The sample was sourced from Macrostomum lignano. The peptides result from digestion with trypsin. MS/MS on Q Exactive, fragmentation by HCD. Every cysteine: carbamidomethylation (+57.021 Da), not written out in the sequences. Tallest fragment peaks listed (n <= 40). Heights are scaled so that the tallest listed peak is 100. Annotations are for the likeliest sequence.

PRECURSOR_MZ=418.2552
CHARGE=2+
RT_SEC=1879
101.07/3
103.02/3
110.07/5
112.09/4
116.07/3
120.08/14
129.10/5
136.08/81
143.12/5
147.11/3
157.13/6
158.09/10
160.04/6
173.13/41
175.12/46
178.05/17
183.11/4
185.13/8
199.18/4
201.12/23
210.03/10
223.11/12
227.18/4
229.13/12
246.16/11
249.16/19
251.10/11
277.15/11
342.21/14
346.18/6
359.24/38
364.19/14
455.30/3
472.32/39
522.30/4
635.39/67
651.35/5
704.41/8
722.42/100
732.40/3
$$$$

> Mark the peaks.
| m/z | ion |
|---|---|
| 175.12 | y1+ +R |
| 246.16 | y2+ +A |
| 359.24 | y3+ +L |
| 472.32 | y4+ +I |
| 635.39 | y5+ +Y |
| 722.42 | y6+ +S |
| 201.12 | b2+ +IS |
| 364.19 | b3+ +Y |
| 158.09 | y1-NH3+ |
| 229.13 | y2-NH3+ |
| 342.21 | y3-NH3+ |
| 455.30 | y4-NH3+ |
| 704.41 | y6-H2O+ |
| 183.11 | b2-H2O+ |
| 346.18 | b3-H2O+ |
| 173.13 | a2+ |
| 157.13 | internal LA-CO |
| 185.13 | internal LA |
| 199.18 | internal IL-CO |
| 223.11 | internal SY-CO |
| 227.18 | internal IL |
| 249.16 | internal YI-CO |
| 251.10 | internal SY |
| 277.15 | internal YI |
| 112.09 | imm(R-NH3) |
| 136.08 | imm(Y) |

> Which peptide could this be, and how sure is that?
ISYILAR
Confidence: 99%

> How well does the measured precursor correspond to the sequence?
The deviation from the calculated m/z of 418.2554 is -0.6 ppm.